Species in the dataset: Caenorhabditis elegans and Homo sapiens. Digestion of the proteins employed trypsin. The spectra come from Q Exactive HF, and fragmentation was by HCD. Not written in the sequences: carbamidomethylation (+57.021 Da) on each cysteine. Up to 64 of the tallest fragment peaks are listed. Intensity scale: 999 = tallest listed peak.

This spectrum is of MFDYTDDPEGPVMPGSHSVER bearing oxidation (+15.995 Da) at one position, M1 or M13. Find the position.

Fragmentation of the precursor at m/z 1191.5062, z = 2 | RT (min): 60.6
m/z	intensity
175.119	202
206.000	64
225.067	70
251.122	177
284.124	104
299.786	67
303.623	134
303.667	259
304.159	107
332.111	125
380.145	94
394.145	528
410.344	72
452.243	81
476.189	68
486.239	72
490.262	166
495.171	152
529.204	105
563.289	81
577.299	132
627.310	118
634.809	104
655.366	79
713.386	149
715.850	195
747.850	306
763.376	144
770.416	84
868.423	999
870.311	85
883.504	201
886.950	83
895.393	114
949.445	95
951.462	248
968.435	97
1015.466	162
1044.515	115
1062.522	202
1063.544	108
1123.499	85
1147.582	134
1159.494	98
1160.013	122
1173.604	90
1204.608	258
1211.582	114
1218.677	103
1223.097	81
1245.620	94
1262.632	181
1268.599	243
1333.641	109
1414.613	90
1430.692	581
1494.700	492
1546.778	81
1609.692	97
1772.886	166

Compatible with b3 at 394.145, y14^2 at 747.850 and y14 at 1494.700: M13. Not compatible: M1. The modification is located at M13, i.e. MFDYTDDPEGPVM[Oxidation]PGSHSVER.

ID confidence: 99%
Peak assignments: 175.119 y1, 251.122 a2, 284.124 int(PEG), 304.159 y2, 380.145 int(DYT), 394.145 b3, 490.262 y4, 495.171 int(DYTD), 627.310 y5, 634.809 y12^2, 715.850 y14-CH4SO^2, 747.850 y14^2, 868.423 y8, 870.311 b7-H2O, 951.462 y9-CH4SO, 1015.466 y9, 1147.582 y11-CH4SO, 1204.608 y12-CH4SO, 1211.582 y11, 1268.599 y12, 1333.641 y13-CH4SO, 1430.692 y14-CH4SO, 1494.700 y14